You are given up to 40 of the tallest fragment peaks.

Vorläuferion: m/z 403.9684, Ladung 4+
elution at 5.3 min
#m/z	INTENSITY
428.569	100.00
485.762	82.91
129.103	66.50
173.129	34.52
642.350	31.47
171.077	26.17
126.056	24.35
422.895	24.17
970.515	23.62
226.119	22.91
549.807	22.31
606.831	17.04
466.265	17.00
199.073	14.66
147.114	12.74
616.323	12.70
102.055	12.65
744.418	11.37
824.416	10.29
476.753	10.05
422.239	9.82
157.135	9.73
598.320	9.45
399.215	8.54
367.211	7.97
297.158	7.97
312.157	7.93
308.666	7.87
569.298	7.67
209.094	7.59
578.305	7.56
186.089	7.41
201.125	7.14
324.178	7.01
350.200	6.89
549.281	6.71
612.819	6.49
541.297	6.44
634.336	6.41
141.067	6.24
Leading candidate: ESLANKPEKGHFQK
Confidence: secure, 99%
Molecular formula: C71H113N21O22 | Theoretical neutral mass: 1611.8369 Da | Precursor mass error: +4.7 ppm | Share of listed intensity explained: 74% | Bond coverage: 9 of 13 | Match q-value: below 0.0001 | Protein match: Large ribosomal subunit protein uL3 (rplC, A0A8S0WWA4) | Location: 58-71 | Neutral mass: 1611.844 Da | Order not fixed by the main ion series: E1-S2, P7-E8, G10-H11, F12-Q13
Identified fragments:
- 147.114: y1
- 422.239: y3
- 616.323: y5
- 308.666: y5 2+
- 744.418: y6
- 970.515: y8
- 485.762: y8 2+
- 324.178: y8 3+
- 549.807: y9 2+
- 606.831: y10 2+
- 642.350: y11 2+
- 428.569: y11 3+
- 466.265: y12 3+
- 129.103: y1-H2O
- 476.753: y8-H2O 2+
- 541.297: y9-NH3 2+
- 598.320: y10-NH3 2+
- 199.073: b2-H2O
- 312.157: b3-H2O
- 102.055: a1
- 173.129: int SL-CO
- 186.089: int AN
- 201.125: int SL
- 549.281: int PEKGH

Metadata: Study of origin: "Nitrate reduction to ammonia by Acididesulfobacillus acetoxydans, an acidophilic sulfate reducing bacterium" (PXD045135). Source species: Acididesulfobacillus acetoxydans. Sample details: strain: DSM 29876; material: cells; medium: anoxic basal medium with glycerol and yeast extract; time: mid-exponential phase; treatment: nitrate as electron acceptor (20 mM nitrate). Protein digestion was performed with trypsin. Tandem mass spectra were obtained on Orbitrap Exploris 480 by means of HCD fragmentation.